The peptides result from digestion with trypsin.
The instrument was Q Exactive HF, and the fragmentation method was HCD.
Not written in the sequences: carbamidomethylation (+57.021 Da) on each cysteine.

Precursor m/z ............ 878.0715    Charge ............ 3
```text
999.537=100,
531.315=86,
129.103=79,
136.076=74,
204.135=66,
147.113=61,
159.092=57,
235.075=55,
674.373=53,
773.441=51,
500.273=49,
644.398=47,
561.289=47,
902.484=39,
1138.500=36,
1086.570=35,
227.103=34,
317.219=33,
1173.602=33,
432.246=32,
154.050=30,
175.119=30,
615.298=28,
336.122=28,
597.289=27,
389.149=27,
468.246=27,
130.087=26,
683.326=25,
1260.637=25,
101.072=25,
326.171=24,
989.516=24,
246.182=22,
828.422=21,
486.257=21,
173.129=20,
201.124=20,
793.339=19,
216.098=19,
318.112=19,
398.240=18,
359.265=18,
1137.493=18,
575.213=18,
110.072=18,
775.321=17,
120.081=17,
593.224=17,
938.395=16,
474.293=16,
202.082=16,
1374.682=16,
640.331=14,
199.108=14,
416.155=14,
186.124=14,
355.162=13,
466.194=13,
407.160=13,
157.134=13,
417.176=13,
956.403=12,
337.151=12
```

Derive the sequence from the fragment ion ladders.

Precursor: m/z 878.0715; charge: 3+; neutral mass: 2631.193 Da.

With water plus a proton (19.018) as the starting point, the y ladder from the C-terminus reads:
y1 147.113: +128.095 = K
y2 204.135: +57.022 = G
y3 317.219: +113.084 = L/I
y4 432.246: +115.027 = D
y5 561.289: +129.043 = E
y6 674.373: +113.084 = L/I
y7 773.441: +99.068 = V
y8 902.484: +129.043 = E
y9 999.537: +97.053 = P
y10 1086.570: +87.033 = S
y11 1173.602: +87.032 = S
y12 1260.637: +87.035 = S
y13 1374.682: +114.045 = N
Last y ion to MH+: 1257.52 = a gap that this step does not resolve

Starting from a proton (1.007), the b series reads from the N-terminus:
b2 235.075: +234.068 = a gap, perhaps M(+15.99) + S
b3 336.122: +101.047 = T
b4 407.160: +71.038 = A
b ion 593.224: +186.064 = a gap, perhaps W, or A + D, or E + G
b ion 793.339: +200.115 = a gap, perhaps L/I + S, or T + V
b ion 956.403: +163.064 = Y

Between the cleavages of b 956.403 and y 1374.682, by the precursor mass: 302.12 = a gap that this step does not resolve

Partial sequence: [234.068 Da]TA[186.064 Da][200.115 Da]Y[302.12 Da]NSSSPEVLEDLGK. Each L may be isoleucine.

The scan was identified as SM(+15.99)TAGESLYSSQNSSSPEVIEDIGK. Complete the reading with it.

- SM(+15.99): calculated 234.067, observed 234.068
- GE: calculated 186.064, observed 186.064
- SL: calculated 200.116, observed 200.115
- SSQ: calculated 302.123, observed 302.12
Its calculated mass is 2631.186 Da, and the precursor gives 2631.193.

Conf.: confident, 99%
Marked peaks:
101.072 imm. Q
129.103 y1-H2O
130.087 y1-NH3
136.076 imm. Y
147.113 y1
173.129 int SL-CO
186.124 y2-H2O
199.108 int PE-CO
201.124 int SL
202.082 int NS
204.135 y2
216.098 int SQ
227.103 int PE
235.075 b2
317.219 y3
318.112 b3-H2O
326.171 int PEV
336.122 b3
389.149 b4-H2O
407.160 b4
417.176 int SSQN
432.246 y4
466.194 int YSSQ
500.273 y9²⁺
561.289 y5
575.213 b6-H2O
593.224 b6
674.373 y6
683.326 int PEVIED
773.441 y7
793.339 b8
902.484 y8
938.395 b9-H2O
956.403 b9
999.537 y9
1086.570 y10
1173.602 y11
1260.637 y12
1374.682 y13